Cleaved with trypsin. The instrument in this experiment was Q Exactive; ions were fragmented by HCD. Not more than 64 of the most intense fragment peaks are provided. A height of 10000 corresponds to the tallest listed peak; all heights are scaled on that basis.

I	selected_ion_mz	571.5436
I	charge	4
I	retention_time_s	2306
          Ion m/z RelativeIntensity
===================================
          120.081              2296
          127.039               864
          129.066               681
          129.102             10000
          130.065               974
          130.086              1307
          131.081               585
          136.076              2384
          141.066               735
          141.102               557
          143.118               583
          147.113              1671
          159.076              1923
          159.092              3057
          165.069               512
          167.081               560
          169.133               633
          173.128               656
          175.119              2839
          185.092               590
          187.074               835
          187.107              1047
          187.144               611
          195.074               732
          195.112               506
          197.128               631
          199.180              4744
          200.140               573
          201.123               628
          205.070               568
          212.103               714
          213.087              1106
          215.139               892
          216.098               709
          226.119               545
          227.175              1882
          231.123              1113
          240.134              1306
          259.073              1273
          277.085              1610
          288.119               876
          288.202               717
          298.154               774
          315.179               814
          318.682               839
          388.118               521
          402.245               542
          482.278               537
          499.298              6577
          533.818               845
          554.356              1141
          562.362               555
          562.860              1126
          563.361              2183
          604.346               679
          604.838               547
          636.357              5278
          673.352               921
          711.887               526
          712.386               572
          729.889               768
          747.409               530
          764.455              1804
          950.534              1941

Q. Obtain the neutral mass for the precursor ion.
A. 2282.145 Da [(m/z − 1.00728) × 4].

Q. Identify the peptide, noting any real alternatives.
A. LLTGEM(ox)EANTGTVWKHPNLR (99%)

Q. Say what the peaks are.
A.
- 175.119: y1 +R
- 288.202: y2 +L
- 402.245: y3 +N
- 499.298: y4 +P
- 636.357: y5 +H
- 318.682: y5++
- 764.455: y6 +K
- 950.534: y7 +W
- 604.346: y10++ +GTV
- 711.887: y12++ +NT
- 747.409: y13++ +A
- 227.175: b2 +LL
- 482.278: y4-NH3
- 199.180: a2
- 288.119: int. TGE
- 159.092: imm W
- 712.386: y12++ 13C

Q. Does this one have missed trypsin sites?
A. The number of missed sites is 1: after K15.